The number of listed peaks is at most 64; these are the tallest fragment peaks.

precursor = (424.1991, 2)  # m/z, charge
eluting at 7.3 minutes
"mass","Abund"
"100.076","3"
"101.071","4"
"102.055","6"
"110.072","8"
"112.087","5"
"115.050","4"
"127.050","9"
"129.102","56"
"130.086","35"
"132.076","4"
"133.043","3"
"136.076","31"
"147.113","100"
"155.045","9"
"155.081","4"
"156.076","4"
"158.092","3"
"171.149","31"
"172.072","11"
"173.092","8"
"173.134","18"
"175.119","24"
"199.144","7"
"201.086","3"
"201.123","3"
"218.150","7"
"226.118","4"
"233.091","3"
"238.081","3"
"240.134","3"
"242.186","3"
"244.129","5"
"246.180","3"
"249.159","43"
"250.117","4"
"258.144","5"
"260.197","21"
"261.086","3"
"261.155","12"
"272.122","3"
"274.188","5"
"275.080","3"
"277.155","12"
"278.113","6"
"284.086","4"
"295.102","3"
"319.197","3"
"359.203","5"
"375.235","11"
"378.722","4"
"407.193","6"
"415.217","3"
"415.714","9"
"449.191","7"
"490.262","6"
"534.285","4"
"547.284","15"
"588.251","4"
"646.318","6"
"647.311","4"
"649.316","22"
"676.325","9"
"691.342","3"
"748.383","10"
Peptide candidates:
- GNEGDTVR, 90%
Modifications: none | Chemical formula: C32H54N12O15 | Error: +0.6 ppm | Share of listed intensity explained: 16% | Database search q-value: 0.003 | Source protein: Zinc finger protein 638 (ZNF638, Q14966) | Position in protein: 1709-1716 | Precursor neutral mass: 846.384 Da | Residues the ladder does not order: G1-N2
Fragment annotation:
m/z 102.055: imm. E
m/z 112.087: imm. R-NH3
m/z 155.045: b2-NH3
m/z 158.092: y1-NH3
m/z 172.072: b2
m/z 175.119: y1
m/z 274.188: y2
m/z 284.086: b3-NH3
m/z 375.235: y3
m/z 490.262: y4
m/z 547.284: y5
m/z 676.325: y6

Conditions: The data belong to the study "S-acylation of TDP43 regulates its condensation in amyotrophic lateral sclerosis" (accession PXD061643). The sample comes from Homo sapiens. Sample details: strain: SH-SY5Y; material: cells; genotype: TurboID-TDP43 C244A mutant; extract: streptavidin pull-down. Protease used: trypsin. Fragmentation: HCD; instrument: Q Exactive.